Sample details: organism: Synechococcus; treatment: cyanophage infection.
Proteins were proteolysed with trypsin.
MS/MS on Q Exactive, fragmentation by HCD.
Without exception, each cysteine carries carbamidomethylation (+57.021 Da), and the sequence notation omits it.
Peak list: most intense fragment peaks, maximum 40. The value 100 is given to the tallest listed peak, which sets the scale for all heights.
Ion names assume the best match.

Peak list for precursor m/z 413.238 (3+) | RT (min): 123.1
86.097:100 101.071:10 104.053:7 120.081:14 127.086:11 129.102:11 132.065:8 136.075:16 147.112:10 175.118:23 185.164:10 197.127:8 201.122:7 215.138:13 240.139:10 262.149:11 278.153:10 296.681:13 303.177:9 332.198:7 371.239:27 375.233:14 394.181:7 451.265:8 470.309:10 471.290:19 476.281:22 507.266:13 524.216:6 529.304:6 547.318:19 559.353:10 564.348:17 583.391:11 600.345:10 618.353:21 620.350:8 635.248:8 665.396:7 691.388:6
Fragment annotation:
175.118 → y1
262.149 → y2
375.233 → y3
476.281 → y4
547.318 → y5
618.353 → y6
394.181 → b4
507.266 → b5
620.350 → b6
691.388 → b7
529.304 → y5-H2O
600.345 → y6-H2O
101.071 → a2
197.127 → internal-TL-H2O
201.122 → internal-LS
215.138 → internal-TL
86.097 → imm(L/I)
Putative peptide: GAHQLLAATLSR
Match confidence: 0.99
Mods: none
Chemical formula: C53H92N18O16
Calculated mass: 1236.6939 Da
Explained intensity: 54%
Bonds covered: 8 of 11
Neutral mass: 1236.692 Da
Residues whose order the peaks leave open: G1-Q4